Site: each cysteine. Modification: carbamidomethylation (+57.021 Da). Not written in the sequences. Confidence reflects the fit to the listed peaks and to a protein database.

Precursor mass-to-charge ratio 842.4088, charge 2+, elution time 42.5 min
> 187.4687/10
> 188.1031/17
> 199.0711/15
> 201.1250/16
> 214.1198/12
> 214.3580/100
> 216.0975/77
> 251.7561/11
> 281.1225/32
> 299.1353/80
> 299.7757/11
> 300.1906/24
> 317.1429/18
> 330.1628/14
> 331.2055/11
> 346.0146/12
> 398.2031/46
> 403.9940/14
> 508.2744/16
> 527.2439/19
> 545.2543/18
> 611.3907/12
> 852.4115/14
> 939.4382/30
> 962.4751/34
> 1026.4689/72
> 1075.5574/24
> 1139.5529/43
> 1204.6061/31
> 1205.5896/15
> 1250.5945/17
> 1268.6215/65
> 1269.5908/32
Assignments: 188.1031 [a2] | 199.0711 [b2-17] | 216.0975 [b2] | 299.1353 [b3-18] | 317.1429 [b3] | 330.1628 [internal TVE] | 398.2031 [b4-18] | 508.2744 [y4] | 527.2439 [b5-18] | 545.2543 [b5] | 852.4115 [y7] | 939.4382 [y8] | 962.4751 [y9-64] | 1026.4689 [y9] | 1075.5574 [y10-64] | 1139.5529 [y10] | 1250.5945 [y11-18]
Top candidate: NTTVELSSNTETM[Oxidation]LK
Chance of being right: 0.99
Molecular formula: C68H118N18O29S; Cleavages seen: 7 of 14; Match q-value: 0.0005; From protein: Synaptonemal complex protein ZIP1 (ZIP1, P31111)

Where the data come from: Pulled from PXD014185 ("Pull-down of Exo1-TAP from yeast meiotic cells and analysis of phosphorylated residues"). The material is from Saccharomyces cerevisiae. Study of how the Cdc5 kinase phosphorylates the nuclease Exo1 during meiotic recombination in budding yeast. TAP-tagged Exo1 was pulled down from synchronous ndt80-deleted meiotic cells after induction of CDC5, and the gel band was analysed to map phosphorylated residues. The sample: strain: VBD2070; material: meiotic cells; genotype: ndt80 deletion, Exo1-TAP, inducible CDC5; treatment: CDC5 induction; time: 8 h 15 min in meiosis (1 h 15 min after CDC5 induction); medium: sporulation medium; extract: Exo1-TAP pull-down, excised gel band. The protein sample was treated with trypsin for digestion. Recorded with HCD fragmentation (instrument: Q Exactive HF-X).